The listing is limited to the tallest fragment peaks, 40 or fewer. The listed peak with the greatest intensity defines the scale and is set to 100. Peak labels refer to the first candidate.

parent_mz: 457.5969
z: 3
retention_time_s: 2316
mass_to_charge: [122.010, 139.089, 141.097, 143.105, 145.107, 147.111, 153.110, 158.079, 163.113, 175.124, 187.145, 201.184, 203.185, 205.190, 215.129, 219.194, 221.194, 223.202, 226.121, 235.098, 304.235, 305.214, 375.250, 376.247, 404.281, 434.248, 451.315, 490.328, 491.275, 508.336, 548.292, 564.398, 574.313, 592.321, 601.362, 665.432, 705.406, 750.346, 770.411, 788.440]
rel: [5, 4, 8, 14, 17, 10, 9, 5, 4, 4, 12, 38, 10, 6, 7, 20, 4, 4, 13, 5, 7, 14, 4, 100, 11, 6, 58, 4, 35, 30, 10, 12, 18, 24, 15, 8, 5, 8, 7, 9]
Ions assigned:
- y1 +K(+304.21), 451.315
- y2 +G, 508.336
- y4 +C(+45.99)L, 770.411
- b1 +(+304.21)-A, 376.247
- b3 +PQ, 601.362
- b4 +C(+45.99), 750.346
- y2-H2O, 490.328
ID: (+304.21)-APQC(+45.99)LGK(+304.21) (confidence 99%)
Mods: an iTRAQ 8-plex tag on the N-terminus, methylthio (MMTS) blocking on C4 and an iTRAQ 8-plex tag on K7
Molecular formula: C45[13C]14H103N15[15N]2O15S2
Calculated monoisotopic mass: 1369.7671 Da
Mass error: +1.3 ppm
Matched intensity: 38%

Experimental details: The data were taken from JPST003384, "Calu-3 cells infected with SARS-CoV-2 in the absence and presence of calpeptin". In terms of species, the sample is from Homo sapiens. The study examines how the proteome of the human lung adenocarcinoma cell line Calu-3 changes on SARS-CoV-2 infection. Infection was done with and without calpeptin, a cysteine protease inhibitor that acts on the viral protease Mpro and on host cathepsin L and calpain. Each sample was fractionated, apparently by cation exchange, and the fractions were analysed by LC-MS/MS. Sample conditions: strain: Calu-3; material: cells. The proteins underwent trypsin digestion. Acquired on TripleTOF 5600.